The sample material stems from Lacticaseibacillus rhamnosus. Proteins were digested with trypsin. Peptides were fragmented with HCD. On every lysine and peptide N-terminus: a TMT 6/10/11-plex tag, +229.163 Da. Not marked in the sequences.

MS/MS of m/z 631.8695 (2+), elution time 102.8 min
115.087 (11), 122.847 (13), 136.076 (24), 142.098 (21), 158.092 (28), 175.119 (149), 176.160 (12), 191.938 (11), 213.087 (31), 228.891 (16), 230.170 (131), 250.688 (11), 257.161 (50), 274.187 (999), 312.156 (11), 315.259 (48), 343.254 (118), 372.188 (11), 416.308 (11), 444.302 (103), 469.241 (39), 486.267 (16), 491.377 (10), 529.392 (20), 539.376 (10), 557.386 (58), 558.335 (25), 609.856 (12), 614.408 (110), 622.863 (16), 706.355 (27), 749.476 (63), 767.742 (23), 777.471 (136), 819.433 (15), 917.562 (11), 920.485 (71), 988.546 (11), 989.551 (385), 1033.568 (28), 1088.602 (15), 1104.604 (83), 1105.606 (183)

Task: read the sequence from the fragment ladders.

From precursor m/z 631.8695 and charge 2+, the neutral mass comes to 1261.724 Da.

The y series goes from the C-terminus, and its starting value is water plus a proton (19.018):
y1 175.119: +156.101 = R
y2 274.187: +99.068 = V
y4 486.267: +212.080 = a gap that may be D + P (this step gives no order)
y6 706.355: +220.088 = a gap that may be G + Y (this step gives no order)
y7 819.433: +113.078 = L/I
y8 920.485: +101.052 = T
MH+ minus the last y ion: 342.25 = L/I with the terminal +229.16

The b ladder begins at 1.007 (a proton) and is read from the N-terminus:
b1 343.254: +342.247 = L/I with the terminal +229.16
b2 444.302: +101.048 = T
b3 557.386: +113.084 = L/I
b4 614.408: +57.022 = G
b5 777.471: +163.063 = Y
b7 989.551: +212.080 = a gap that may be D + P (this step gives no order)
End of the b ladder to MH+ - H2O: 255.17 = a gap that may be R + V (this step gives no order)

These steps get as far as LTLGY[gap 212.080]VR, leaving the gaps open. Leu and Ile weigh the same, so both are written L.

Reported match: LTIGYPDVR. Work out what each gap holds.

212.080 = PD (calculated 212.080)
The peptide's calculated mass is 1261.723 Da.

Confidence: 99%
Peak assignments:
mz,ion
175.119,y1
274.187,y2
486.267,y4
706.355,y6
819.433,y7
920.485,y8
343.254,b1
444.302,b2
557.386,b3
614.408,b4
777.471,b5
989.551,b7
158.092,y1-NH3
257.161,y2-NH3
372.188,y3-NH3
469.241,y4-NH3
539.376,b3-H2O
315.259,a1
416.308,a2
529.392,a3
749.476,a5
622.863,prec-H2O²⁺
213.087,internal PD
312.156,internal PDV
136.076,immonium Y
230.170,cleaved tag